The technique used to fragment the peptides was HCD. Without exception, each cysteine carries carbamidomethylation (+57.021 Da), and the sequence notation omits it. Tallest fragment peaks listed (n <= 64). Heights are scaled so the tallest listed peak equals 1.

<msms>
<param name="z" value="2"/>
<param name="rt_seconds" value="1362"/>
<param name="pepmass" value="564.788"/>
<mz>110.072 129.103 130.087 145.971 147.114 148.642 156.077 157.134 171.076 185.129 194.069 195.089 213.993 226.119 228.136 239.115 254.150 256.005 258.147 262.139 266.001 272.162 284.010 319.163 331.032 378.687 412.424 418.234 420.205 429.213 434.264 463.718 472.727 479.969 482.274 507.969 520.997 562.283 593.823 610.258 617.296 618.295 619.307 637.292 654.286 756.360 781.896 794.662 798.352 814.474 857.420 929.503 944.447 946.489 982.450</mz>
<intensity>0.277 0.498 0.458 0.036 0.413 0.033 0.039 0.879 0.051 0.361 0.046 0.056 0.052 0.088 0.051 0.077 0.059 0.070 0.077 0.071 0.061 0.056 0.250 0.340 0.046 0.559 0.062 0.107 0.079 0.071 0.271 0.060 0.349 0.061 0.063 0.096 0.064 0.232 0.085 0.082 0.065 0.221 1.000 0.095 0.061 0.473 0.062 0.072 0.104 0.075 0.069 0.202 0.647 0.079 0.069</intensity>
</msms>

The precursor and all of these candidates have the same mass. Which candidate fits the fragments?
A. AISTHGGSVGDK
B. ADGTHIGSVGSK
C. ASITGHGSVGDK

The peptide is AISTHGGSVGDK (A). The b and y ions that match come to 14 for A, 2 for B and 11 for C.

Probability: 99%
Identified fragments: 110.072: imm H, 129.103: y1-H2O, 130.087: y1-NH3, 147.114: y1, 157.134: a2, 185.129: b2, 195.089: internal-HG, 239.115: internal-TH, 254.150: b3-H2O, 262.139: y2, 272.162: b3, 319.163: y3, 378.687: y8 2+, 418.234: y4, 420.205: y9-H2O 2+, 429.213: y9 2+, 463.718: y10-H2O 2+, 472.727: y10 2+, 562.283: y6, 619.307: y7, 756.360: y8, 857.420: y9, 944.447: y10